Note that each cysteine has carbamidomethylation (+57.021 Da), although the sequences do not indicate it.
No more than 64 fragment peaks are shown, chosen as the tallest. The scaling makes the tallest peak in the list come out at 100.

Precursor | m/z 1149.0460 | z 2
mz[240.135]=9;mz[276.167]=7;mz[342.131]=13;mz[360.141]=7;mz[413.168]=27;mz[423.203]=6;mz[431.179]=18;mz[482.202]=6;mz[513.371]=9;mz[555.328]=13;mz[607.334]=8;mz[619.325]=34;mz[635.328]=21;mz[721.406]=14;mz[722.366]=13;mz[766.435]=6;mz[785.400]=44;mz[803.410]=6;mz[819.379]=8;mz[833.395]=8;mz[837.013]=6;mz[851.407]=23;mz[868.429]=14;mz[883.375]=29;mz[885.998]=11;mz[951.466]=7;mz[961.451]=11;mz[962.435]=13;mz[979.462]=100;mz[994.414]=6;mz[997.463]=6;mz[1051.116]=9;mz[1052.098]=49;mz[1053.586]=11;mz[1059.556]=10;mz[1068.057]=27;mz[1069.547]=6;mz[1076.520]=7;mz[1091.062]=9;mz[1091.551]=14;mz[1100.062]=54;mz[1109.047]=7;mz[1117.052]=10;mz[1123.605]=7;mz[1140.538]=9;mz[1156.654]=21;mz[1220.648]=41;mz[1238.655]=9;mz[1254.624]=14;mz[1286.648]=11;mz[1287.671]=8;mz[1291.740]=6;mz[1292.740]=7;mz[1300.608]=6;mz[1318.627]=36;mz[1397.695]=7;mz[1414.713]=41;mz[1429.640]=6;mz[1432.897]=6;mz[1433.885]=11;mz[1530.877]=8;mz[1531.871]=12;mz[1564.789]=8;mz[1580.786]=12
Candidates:
  LQQQHSEQPPLQPS[+79.9663]PVM[+15.9949]TR (prob. 99%)
Modified residues: phosphorylation on S14 and oxidation on M17
Theoretical neutral mass: 2296.0671 Da
Bond coverage: 10 of 18
From protein: Torsin-1A-interacting protein 1 (TOR1AIP1, Q5JTV8)
Location: 130-148
Taxon: Homo sapiens
Observed mass: 2296.077 Da
Annotated peaks: 276.167 y2, 423.203 y3, 482.202 int QHSE, 555.328 y5-CH4SO, 607.334 a5, 619.325 y5, 635.328 b5, 722.366 b6, 785.400 y7-H3PO4, 819.379 y7-CH4SO, 833.395 b7-H2O, 851.407 b7, 883.375 y7, 951.466 a8, 961.451 b8-H2O, 962.435 b8-NH3, 979.462 b8, 994.414 y8-NH3, 1076.520 b9, 1100.062 precursor-H3PO4^2, 1117.052 precursor-CH4SO^2, 1123.605 y10-H3PO4, 1140.538 precursor-NH3^2, 1220.648 y11-H3PO4, 1254.624 y11-CH4SO, 1286.648 b11, 1300.608 y11-H2O, 1318.627 y11, 1397.695 b12-NH3, 1414.713 b12, 1564.789 y14-H3PO4, 1580.786 b14-H3PO4

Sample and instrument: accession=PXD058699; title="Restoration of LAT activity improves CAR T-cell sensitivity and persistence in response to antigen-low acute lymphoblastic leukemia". The origin of the sample is Homo sapiens. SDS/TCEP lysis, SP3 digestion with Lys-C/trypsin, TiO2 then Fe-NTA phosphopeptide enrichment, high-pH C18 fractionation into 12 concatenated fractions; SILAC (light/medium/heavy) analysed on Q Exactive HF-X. Sample conditions: strain: Jurkat (CD22BBz CAR clone) co-incubated with NALM6; material: cells; time: 15 min co-incubation; extract: phosphopeptides (TiO2 and Fe-NTA enrichment); fraction: high pH fraction 11. Digestion: trypsin. Tandem mass spectra were obtained on Q Exactive HF-X by means of HCD fragmentation.